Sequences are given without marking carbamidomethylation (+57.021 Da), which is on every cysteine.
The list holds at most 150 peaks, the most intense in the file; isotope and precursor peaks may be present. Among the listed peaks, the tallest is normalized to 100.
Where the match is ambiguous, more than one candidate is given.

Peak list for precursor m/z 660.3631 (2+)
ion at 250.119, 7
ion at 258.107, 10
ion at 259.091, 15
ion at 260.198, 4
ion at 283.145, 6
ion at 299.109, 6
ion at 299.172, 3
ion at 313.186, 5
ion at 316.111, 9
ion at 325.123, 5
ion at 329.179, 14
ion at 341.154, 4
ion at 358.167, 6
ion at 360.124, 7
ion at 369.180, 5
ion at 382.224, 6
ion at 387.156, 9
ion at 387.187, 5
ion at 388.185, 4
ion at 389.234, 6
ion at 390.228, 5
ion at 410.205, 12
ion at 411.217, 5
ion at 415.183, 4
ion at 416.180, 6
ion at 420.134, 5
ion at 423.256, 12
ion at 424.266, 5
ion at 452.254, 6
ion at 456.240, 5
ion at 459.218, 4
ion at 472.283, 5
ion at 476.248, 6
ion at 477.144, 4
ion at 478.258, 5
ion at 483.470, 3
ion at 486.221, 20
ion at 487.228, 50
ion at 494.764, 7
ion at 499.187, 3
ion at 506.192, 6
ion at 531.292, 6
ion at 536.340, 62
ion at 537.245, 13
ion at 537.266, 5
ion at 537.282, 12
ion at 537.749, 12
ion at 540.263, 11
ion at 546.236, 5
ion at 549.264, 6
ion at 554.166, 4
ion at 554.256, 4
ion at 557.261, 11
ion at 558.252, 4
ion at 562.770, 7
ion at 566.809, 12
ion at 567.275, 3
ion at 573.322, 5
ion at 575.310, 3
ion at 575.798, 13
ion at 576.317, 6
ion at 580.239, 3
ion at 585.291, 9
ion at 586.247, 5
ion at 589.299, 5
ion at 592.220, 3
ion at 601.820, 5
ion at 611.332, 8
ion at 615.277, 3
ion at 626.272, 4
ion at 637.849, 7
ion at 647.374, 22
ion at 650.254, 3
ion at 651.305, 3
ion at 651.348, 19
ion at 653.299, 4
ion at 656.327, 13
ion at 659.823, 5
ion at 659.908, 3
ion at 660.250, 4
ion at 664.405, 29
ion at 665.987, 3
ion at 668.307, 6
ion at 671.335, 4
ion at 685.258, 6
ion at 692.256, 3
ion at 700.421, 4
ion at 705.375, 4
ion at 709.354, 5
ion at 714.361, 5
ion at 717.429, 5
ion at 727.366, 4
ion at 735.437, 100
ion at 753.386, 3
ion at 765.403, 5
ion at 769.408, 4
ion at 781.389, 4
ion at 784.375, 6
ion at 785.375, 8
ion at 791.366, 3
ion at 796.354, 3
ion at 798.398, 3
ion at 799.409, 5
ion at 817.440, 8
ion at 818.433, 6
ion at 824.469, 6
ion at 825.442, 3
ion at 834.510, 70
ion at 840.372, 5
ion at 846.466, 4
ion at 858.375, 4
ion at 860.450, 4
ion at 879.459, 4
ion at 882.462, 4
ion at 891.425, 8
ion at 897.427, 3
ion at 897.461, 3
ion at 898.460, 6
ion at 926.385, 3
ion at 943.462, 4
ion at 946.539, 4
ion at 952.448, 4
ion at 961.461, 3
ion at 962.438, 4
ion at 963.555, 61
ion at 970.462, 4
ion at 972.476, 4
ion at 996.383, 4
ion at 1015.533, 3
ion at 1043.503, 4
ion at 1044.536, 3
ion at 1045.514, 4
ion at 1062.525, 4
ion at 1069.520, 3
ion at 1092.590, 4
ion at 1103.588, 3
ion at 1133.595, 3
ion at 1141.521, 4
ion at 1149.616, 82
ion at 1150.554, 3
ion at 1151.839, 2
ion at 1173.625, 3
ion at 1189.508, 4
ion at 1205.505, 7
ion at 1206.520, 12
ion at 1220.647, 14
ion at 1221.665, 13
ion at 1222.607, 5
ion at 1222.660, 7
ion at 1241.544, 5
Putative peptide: VAGEEVAQLYLK
Conf.: 0.99
Modifications: none; Monoisotopic mass: 1318.7133 Da; Precursor mass error: -1.2 ppm; Backbone bonds with an ion: 11 of 11; Source protein: Periplasmic beta-glucosidase (SAMN05444388_101366, A0A1M5GDM2); Organism: Flavobacterium johnsoniae; Precursor neutral mass: 1318.712 Da; Order taken from the database: none
Annotated peaks: 258.11 internal-AGE, 259.09 internal-EE, 260.20 y2, 299.17 internal-VAQ, 313.19 internal-AQL, 415.18 internal-GEEV, 423.26 y3, 476.25 internal-AQLY, 486.22 b5, 536.34 y4, 566.81 y10-NH3^2, 567.28 b6-H2O, 575.31 y10^2, 585.29 b6, 601.82 y11-H2O^2, 647.37 y5-NH3, 651.35 precursor-H2O^2, 656.33 b7, 664.41 y5, 735.44 y6, 784.38 b8, 834.51 y7, 879.46 b9-H2O, 897.46 b9, 946.54 y8-NH3, 963.56 y8, 1043.50 b10-NH3, 1092.59 y9, 1149.62 y10, 1173.63 b11, 1220.65 y11

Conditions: The sample derives from Flavobacterium johnsoniae. Experimental condition: medium: CYE medium. The enzyme used for digestion was trypsin. The peptides were measured on timsTOF Pro.